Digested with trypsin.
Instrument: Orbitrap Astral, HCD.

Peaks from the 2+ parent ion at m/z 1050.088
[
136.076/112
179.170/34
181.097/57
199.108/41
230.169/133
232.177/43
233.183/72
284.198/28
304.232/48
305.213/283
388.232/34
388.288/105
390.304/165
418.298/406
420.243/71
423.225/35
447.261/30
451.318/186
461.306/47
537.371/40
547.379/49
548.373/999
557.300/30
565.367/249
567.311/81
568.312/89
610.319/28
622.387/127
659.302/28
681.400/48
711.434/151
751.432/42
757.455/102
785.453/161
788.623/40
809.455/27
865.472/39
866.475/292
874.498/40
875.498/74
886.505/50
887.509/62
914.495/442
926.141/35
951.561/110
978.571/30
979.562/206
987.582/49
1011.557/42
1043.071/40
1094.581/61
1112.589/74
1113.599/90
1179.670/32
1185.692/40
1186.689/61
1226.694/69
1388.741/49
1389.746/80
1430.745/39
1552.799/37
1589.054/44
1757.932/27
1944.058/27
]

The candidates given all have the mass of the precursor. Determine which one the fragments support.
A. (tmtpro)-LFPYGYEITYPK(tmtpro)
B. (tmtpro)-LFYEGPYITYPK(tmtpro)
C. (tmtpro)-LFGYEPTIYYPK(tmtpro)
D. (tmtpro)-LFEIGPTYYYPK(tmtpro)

Choice C ((tmtpro)-LFGYEPTIYYPK(tmtpro)).

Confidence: 0.99
Fragment assignments: imm(Y) (136.076), int(PT-H2O) (181.097), int(PT) (199.108), cleaved tag (305.213), a1 (390.304), b1 (418.298), y1 (451.318), a2 (537.371), y2 (548.373), b2 (565.367), b3 (622.387), y3 (711.434), a4 (757.455), b4 (785.453), y4 (874.498), b5 (914.495), y5 (987.582), b6 (1011.557), b7-H2O (1094.581), b7 (1112.589), b7 M+1 (1113.599), y7 (1185.692), b9 (1388.741), b9 M+1 (1389.746)